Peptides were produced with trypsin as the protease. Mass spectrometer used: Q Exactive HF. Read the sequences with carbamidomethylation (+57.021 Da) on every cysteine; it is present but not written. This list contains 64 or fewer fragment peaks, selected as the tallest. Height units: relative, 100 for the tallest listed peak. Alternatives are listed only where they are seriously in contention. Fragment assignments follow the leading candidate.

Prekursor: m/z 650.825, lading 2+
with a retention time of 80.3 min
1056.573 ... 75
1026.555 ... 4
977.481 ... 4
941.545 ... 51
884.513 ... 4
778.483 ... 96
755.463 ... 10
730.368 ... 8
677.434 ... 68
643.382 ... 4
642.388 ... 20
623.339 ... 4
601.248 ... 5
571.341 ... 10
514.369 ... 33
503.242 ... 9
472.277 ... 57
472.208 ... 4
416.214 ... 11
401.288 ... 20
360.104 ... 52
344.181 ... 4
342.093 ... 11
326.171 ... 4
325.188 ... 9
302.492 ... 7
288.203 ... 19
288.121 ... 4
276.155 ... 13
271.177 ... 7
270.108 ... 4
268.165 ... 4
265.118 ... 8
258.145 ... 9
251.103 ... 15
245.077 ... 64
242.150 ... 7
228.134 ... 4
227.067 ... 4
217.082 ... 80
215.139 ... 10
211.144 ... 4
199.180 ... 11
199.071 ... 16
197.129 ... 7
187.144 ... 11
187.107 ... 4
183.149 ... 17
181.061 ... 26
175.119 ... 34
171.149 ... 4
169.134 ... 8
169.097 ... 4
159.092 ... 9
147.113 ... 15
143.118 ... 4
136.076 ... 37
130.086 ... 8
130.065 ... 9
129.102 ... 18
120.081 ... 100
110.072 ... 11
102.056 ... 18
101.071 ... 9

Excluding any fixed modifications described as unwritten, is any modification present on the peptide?
No reportable modification.

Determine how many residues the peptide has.
Residue count: 10.

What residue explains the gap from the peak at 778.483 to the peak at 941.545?
For a gap of 163.062, the match is tyrosine (Y), with residue mass 163.063.

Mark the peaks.
778.483 is y6, 217.082 is a2, 1056.573 is y8, 677.434 is y5, 245.077 is b2, 360.104 is b3, 941.545 is y7, 136.076 is imm. Y, 175.119 is y1, 514.369 is y4, 401.288 is y3, 288.203 is y2, 102.056 is imm. E, 342.093 is b3-H2O, 265.118 is int. YT, 271.177 is y2-NH3, 227.067 is b2-H2O

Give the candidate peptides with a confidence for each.
DEDYTYLILR
Match confidence: 99%

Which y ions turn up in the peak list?
y1, y2, y3, y4, y5, y6, y7 and y8.

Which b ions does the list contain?
b2 and b3.

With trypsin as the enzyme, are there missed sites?
None.